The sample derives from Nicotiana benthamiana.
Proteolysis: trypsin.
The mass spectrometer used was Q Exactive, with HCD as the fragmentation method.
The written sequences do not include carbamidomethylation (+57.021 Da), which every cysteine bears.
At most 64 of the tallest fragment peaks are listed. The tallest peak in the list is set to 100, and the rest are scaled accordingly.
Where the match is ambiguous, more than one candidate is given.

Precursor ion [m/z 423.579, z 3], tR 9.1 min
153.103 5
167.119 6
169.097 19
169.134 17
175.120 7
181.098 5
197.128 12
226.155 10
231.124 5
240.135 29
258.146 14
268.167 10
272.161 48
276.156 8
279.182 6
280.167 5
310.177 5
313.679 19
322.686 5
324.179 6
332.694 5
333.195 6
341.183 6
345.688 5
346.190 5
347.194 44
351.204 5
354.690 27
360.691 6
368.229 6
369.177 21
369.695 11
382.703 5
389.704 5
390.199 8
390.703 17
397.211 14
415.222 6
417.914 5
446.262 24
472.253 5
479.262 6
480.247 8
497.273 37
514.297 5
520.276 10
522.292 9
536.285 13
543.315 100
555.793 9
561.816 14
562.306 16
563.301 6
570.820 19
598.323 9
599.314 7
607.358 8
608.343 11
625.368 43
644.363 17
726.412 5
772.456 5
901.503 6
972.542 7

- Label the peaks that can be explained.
  y2: 276.156
y3: 347.194
y4: 446.262
y5: 543.315
y5++: 272.161
y6: 644.363
y6++: 322.686
y7: 772.456
y8: 901.503
y9: 972.542
y10++: 522.292
y11++: 570.820
b2: 226.155
b4: 368.229
b5: 497.273
b6: 625.368
b7: 726.412
b11++: 561.816
y2-H2O: 258.146
y6-H2O++: 313.679
y11-NH3++: 562.306
b3-H2O: 279.182
b3-NH3: 280.167
b4-NH3: 351.204
b5-H2O: 479.262
b5-NH3: 480.247
b5-H2O++: 240.135
b6-H2O: 607.358
b6-NH3: 608.343
int(PA): 169.097
int(PV-CO): 169.134
int(PV): 197.128
int(PVA): 268.167
int(PAAE): 369.177
int(PVAE): 397.211
int(PAAEKT): 598.323

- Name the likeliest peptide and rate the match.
  KPAAEKTPVAEK
Confidence in the match: near certain, 99%

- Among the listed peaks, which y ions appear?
  y2, y3, y4, y5, y6, y7, y8, y9, y10 and y11.

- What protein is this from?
  Histone H2B (LOC104224777, A0A1U7WKK1, Nicotiana sylvestris), residues 13 to 24; number of other genes with the same peptide: 1.